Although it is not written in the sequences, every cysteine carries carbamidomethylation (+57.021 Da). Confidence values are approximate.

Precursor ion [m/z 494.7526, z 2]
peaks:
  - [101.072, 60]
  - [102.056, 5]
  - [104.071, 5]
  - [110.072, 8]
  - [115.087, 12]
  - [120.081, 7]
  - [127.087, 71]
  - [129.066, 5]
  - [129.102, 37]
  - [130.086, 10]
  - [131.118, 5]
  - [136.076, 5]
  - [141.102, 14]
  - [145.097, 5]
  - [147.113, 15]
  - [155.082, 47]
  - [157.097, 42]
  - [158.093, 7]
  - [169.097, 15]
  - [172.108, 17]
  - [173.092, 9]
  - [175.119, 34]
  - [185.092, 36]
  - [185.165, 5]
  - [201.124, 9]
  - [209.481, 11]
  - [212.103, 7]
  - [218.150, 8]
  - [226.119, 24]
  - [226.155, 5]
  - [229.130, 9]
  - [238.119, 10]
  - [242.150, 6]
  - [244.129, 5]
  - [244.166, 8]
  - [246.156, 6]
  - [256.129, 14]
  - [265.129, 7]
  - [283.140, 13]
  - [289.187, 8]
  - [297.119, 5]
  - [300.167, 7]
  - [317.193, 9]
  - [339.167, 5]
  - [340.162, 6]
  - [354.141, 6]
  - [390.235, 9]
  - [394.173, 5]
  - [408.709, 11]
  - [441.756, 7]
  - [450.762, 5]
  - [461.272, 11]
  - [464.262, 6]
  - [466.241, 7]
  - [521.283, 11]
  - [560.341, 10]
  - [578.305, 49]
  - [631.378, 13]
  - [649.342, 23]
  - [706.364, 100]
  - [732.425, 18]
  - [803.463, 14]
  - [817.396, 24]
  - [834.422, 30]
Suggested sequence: GPQGAGGFAAR (confident)
Molecular formula: C42H65N15O13
Calculated mass: 987.4886 Da
Intensity explained: 56%
Cleavages seen: 10 of 10
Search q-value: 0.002
Neutral mass: 987.491 Da
Residues the ladder does not order: none
Identified fragments:
m/z 175.119: y1
m/z 246.156: y2
m/z 317.193: y3
m/z 464.262: y4
m/z 521.283: y5
m/z 578.305: y6
m/z 649.342: y7
m/z 706.364: y8
m/z 834.422: y9
m/z 466.241: y10^2
m/z 155.082: b2
m/z 283.140: b3
m/z 340.162: b4
m/z 158.093: y1-17
m/z 229.130: y2-17
m/z 300.167: y3-17
m/z 817.396: y9-17
m/z 265.129: b3-18
m/z 394.173: b5-17
m/z 127.087: a2
m/z 129.066: int. GA
m/z 226.119: int. PQ
m/z 101.072: imm(Q)
m/z 120.081: imm(F)

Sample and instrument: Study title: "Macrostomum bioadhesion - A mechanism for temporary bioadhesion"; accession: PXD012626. The specimen is from Macrostomum lignano. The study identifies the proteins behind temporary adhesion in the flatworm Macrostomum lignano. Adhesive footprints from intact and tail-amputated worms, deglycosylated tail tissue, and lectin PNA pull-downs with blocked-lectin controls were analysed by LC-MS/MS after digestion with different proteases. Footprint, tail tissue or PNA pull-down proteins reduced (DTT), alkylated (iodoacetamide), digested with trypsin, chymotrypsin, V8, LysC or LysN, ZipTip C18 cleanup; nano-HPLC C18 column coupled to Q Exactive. The sample: strain: DV1. Digestion protease: trypsin. Tandem mass spectra were obtained on Q Exactive by means of HCD fragmentation.